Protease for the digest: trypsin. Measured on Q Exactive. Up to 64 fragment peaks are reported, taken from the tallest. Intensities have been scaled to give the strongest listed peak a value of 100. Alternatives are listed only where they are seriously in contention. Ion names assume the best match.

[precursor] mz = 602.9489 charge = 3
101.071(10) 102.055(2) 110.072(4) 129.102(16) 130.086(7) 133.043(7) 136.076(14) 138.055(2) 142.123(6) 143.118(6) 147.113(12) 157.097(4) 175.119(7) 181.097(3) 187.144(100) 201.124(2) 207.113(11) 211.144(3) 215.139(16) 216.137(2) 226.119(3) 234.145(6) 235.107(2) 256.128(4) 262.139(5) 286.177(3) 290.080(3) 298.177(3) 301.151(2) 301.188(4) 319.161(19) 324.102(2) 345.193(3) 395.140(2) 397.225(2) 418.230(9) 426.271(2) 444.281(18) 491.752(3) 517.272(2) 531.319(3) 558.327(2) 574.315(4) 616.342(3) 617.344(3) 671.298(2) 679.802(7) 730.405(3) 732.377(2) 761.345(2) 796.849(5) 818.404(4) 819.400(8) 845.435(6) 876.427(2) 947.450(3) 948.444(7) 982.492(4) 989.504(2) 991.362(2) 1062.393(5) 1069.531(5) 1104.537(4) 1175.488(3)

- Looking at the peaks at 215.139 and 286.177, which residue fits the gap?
  Here the gap is 71.038, a match for alanine (A) with its residue mass of 71.037.

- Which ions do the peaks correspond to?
    147.11 y1
  262.14 y2
  319.16 y3
  418.23 y4
  531.32 y5
  730.41 y7
  845.44 y8
  982.49 y9
  491.75 y9²⁺
  1069.53 y10
  679.80 y12²⁺
  761.35 y13²⁺
  796.85 y14²⁺
  215.14 b2
  286.18 b3
  129.10 y1-H2O
  130.09 y1-NH3
  301.15 y3-H2O
  671.30 y12-NH3²⁺
  187.14 a2
  157.10 internal VG
  207.11 internal AY-CO
  235.11 internal AY
  290.08 internal C[Carbamidomethyl]E
  324.10 internal YC[Carbamidomethyl]
  395.14 internal AYC[Carbamidomethyl]
  101.07 imm Q
  102.06 imm E
  110.07 imm H
  133.04 imm C(cam)
  136.08 imm Y

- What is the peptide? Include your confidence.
    TIAYC[Carbamidomethyl]ESHDQALVGDK	almost certain, 99%

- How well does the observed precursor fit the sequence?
  The expected m/z is 602.9491, making the error -0.3 ppm.